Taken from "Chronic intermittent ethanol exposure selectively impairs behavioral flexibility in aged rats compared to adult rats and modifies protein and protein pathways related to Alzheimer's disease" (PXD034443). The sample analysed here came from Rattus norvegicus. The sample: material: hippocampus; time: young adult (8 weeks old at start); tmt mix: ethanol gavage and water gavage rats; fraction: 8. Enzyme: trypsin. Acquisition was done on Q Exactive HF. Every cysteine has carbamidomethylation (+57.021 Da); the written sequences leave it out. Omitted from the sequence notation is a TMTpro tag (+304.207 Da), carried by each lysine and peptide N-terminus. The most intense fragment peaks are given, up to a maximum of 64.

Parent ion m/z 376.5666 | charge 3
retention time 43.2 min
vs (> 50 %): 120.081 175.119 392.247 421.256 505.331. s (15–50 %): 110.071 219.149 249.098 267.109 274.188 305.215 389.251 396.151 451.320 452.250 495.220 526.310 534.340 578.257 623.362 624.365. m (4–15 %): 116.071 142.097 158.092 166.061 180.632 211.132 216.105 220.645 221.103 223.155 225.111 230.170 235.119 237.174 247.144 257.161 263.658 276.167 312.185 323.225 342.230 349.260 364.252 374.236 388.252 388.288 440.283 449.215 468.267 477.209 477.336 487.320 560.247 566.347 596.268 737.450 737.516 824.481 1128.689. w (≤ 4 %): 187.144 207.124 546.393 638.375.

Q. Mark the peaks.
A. imm H 110.07; y1-NH3 158.09; y1 175.12; y2 276.17; intact tag 305.22; y5²⁺ 312.19; a1 364.25; b1 392.25; a2 477.34; b2-H2O 487.32; b2 505.33; y5 623.36

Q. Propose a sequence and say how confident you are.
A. SLHIPTR
Match probability: 85%
Close rivals: other [15%]

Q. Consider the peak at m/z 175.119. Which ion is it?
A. Identity of m/z 175.119: y1 - the last residue (R), charge 1+.